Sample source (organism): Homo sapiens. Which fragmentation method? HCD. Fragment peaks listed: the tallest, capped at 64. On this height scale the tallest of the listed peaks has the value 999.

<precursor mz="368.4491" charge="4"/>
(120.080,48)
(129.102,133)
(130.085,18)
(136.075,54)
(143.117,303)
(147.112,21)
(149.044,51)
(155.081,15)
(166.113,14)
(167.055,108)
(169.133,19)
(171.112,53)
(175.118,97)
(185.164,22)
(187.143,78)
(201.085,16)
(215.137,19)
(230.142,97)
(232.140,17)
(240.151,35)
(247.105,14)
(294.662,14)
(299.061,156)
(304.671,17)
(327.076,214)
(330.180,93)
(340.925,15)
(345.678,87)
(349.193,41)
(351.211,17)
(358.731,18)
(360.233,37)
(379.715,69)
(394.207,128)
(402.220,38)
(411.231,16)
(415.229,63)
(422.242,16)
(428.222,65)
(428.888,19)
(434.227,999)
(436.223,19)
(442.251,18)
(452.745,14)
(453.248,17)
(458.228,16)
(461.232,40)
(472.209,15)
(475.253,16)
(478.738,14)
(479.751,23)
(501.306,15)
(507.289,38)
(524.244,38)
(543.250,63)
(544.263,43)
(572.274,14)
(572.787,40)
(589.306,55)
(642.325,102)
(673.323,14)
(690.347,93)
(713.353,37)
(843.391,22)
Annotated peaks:
434.227	y12+++
143.117	a2+
230.142	y4++
175.118	y1+
330.180	y6++
379.715	y7++
415.229	y8++
171.112	b2+
713.353	b7+
479.751	y9++
442.251	y4-NH3+
201.085	internal-EA
472.209	internal-GREE
166.113	y2++
294.662	y5++
Proposed sequence: GLGREEAVAEGARR
Conf.: very high, 99%
Modifications: none | Source protein: Interferon regulatory factor 2-binding protein 1 (IRF2BP1, Q8IU81) | Residues the ladder does not order: G1-L2, G3-E5, G11-A12